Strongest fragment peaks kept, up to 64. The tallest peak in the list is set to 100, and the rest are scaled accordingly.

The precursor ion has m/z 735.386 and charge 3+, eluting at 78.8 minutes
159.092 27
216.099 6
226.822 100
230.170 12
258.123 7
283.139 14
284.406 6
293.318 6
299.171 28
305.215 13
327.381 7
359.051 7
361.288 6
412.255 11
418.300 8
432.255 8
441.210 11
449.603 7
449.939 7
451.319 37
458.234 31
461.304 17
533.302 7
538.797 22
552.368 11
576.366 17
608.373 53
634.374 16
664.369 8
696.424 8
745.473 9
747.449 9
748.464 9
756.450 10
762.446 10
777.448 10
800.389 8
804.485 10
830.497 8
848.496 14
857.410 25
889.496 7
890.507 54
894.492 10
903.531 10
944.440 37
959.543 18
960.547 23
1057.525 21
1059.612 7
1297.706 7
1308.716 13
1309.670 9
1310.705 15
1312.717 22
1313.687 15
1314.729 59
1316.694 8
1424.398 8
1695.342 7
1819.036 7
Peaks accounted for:
890.507 b6
608.373 b3
944.440 y10
458.234 y4
159.092 immonium W
857.410 y9
1057.525 y11
461.304 b2
283.139 internal-PGQ
305.215 whole tag
441.210 y4-NH3
762.446 b5
800.389 y8
Possible identities:
#1 [TMTpro]-GVFPGQWAISGGGVEPGER (50%)
#2 [TMTpro]-GVFPGQWALSGGGVEPGER (50%)
Observed mass: 2203.136 Da

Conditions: Proteins were subjected to digestion with trypsin. Mass spectrometer: Orbitrap Fusion Lumos.